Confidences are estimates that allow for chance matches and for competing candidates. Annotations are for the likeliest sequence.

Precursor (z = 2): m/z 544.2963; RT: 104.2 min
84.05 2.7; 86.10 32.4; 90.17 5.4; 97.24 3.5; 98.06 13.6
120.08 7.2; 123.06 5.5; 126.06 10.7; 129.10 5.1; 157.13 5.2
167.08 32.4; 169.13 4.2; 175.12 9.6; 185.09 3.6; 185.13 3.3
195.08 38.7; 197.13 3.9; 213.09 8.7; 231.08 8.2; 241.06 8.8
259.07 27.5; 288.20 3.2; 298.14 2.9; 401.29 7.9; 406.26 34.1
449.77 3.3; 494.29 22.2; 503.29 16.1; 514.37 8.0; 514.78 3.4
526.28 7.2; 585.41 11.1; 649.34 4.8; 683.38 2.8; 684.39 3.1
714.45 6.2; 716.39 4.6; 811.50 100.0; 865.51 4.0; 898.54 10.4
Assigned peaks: 84.05 imm E-H2O; 86.10 imm L/I; 157.13 int. AI-CO; 167.08 int. SP-H2O; 175.12 y1; 185.09 int. SP; 185.13 int. AI; 213.09 b2-CH4SO; 259.07 b2-H2O; 288.20 y2; 298.14 int. PEA; 401.29 y3; 406.26 y7(2+); 449.77 y8(2+); 514.37 y4; 585.41 y5; 714.45 y6; 811.50 y7; 898.54 y8
Suggested sequence: (+42.01)-M(+15.99)SPEAILLR [fairly confident]
Modified residues: acetylation on the N-terminus and oxidation on M1
Theoretical neutral mass: 1086.5743 Da
Bonds covered: 8 of 8
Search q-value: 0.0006
Observed mass: 1086.578 Da
Residues the ladder does not order: none

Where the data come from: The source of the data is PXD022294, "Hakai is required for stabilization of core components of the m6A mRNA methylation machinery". Species of origin: Drosophila melanogaster. Sample conditions: strain: S2R+; material: cells; silac mix: Hakai knockdown (heavy) vs lacZ control knockdown (light), forward. enzyme=trypsin. Spectra were acquired by HCD fragmentation; the instrument was Q Exactive Plus.